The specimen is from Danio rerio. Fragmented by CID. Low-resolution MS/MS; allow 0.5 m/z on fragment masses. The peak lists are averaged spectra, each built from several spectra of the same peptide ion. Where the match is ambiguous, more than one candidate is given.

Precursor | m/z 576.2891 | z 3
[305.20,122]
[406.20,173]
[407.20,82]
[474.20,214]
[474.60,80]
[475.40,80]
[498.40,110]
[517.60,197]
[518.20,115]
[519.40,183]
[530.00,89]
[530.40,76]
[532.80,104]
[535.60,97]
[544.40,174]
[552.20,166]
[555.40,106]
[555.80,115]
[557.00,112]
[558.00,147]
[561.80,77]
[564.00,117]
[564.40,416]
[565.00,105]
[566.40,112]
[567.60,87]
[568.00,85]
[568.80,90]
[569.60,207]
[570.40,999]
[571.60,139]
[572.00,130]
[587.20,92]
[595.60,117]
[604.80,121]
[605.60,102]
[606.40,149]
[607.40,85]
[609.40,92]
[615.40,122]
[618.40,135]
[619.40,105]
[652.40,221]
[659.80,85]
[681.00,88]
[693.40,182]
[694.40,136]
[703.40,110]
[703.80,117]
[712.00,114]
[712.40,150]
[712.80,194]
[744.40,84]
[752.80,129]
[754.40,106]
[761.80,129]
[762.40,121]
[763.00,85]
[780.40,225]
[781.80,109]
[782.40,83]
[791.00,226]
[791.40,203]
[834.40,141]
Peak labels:
- y3, 305.20
- y4, 406.20
- y5, 519.40
- y11(2+), 555.40
- prec-H2O(3+), 570.40
- b13(2+) or y12(2+), 604.80
- y6, 606.40
- b7, 618.40
- y7, 693.40
- b15(2+), 712.00
- y8-H2O or y16(2+), 762.40
- y8, 780.40
- b17(2+), 791.00
- b9, 834.40
Peptide: GM[Oxidation]VSGAVSEISSSLTGTK
Posterior probability: 99%
PTMs: oxidation on M2; Molecular formula: C70H123N19O29S; Calculated mass: 1725.8455 Da; Intensity explained: 32%; Bond coverage: 9 of 17; Order not shown by the fragments: G1-V7, S8-E9, G16-T17